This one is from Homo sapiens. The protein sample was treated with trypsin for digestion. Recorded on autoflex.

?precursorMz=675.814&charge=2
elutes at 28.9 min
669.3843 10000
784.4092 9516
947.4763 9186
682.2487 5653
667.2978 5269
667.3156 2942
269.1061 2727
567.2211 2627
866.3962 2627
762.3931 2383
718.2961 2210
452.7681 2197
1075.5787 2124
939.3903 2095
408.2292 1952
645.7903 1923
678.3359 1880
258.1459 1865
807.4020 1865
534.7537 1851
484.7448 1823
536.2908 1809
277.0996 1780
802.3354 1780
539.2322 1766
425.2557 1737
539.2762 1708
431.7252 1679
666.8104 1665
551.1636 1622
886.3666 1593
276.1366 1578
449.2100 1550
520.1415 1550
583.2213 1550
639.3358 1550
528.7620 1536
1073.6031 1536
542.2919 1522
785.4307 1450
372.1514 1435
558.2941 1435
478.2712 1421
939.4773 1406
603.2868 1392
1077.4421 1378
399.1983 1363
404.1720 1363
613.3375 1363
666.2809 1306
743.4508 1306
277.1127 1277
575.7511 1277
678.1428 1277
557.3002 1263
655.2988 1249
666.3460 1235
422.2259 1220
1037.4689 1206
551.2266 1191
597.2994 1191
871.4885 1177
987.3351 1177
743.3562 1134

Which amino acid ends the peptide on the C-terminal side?
R, that is, arginine.

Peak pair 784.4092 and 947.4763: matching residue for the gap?
The difference is 163.0671, which corresponds to tyrosine (Y), residue mass 163.0633.

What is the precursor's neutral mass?
First m/z − 1.00728, then × 2: 1349.613 Da.

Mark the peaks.
425.2557 -> y3, 669.3843 -> y5, 784.4092 -> y6, 947.4763 -> y7, 1075.5787 -> y8, 567.2211 -> b4, 682.2487 -> b5, 408.2292 -> y3-NH3, 539.2762 -> y4-NH3, 666.8104 -> precursor-H2O++, 667.2978 -> precursor-NH3++

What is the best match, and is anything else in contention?
C(cam)DKYDIMHLR [99%]

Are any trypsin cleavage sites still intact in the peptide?
Uncut after K3; total 1.